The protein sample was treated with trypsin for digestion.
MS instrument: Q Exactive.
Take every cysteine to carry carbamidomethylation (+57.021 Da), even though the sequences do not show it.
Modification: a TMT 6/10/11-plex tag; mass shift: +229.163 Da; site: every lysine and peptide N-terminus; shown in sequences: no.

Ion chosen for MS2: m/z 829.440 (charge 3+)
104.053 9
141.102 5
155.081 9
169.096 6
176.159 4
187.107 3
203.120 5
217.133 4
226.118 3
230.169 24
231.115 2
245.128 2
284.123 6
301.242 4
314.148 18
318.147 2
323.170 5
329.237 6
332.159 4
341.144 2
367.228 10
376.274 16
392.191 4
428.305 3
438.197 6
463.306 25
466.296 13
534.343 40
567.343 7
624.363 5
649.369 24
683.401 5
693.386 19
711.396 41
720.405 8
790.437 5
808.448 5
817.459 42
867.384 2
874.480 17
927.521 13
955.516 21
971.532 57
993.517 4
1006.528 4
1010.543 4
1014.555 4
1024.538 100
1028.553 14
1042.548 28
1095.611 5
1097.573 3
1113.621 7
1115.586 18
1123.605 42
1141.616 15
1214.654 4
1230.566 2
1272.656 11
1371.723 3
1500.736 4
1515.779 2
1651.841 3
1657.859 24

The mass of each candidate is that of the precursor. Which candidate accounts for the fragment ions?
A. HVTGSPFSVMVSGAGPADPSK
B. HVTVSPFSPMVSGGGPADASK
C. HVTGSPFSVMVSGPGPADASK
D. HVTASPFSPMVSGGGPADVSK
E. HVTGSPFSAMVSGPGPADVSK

C: HVTGSPFSVMVSGPGPADASK. Series b and y, matched ions: 18 for A, 10 for B, 23 for C, 5 for D and 10 for E.

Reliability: confident
Fragment ions: 104.053 Imm-M, 141.102 internal-PA-CO, 155.081 internal-GP, 169.096 internal-PA, 187.107 internal-SV, 203.120 internal-VM-CO, 217.133 internal-PF-CO, 226.118 internal-GPA, 230.169 whole tag, 231.115 internal-VM, 245.128 internal-PF, 284.123 internal-PAD, 314.148 internal-SPF-H2O, 318.147 internal-SVM, 323.170 internal-PGPA, 332.159 internal-SPF, 341.144 internal-GPAD, 367.228 b(1), 376.274 y(1), 438.197 internal-PGPAD, 463.306 y(2), 466.296 b(2), 534.343 y(3), 567.343 b(3), 624.363 b(4), 649.369 y(4), 683.401 a(5), 693.386 b(5)-H2O, 711.396 b(5), 720.405 y(5), 790.437 b(6)-H2O, 808.448 b(6), 817.459 y(6), 874.480 y(7), 927.521 a(7), 955.516 b(7), 971.532 y(8), 1010.543 y(9)-H2O, 1014.555 a(8), 1024.538 b(8)-H2O, 1028.553 y(9), 1042.548 b(8), 1097.573 y(10)-H2O, 1113.621 a(9), 1115.586 y(10), 1123.605 b(9)-H2O, 1141.616 b(9), 1214.654 y(11), 1272.656 b(10), 1371.723 b(11), 1515.779 b(13), 1651.841 b(15)-H2O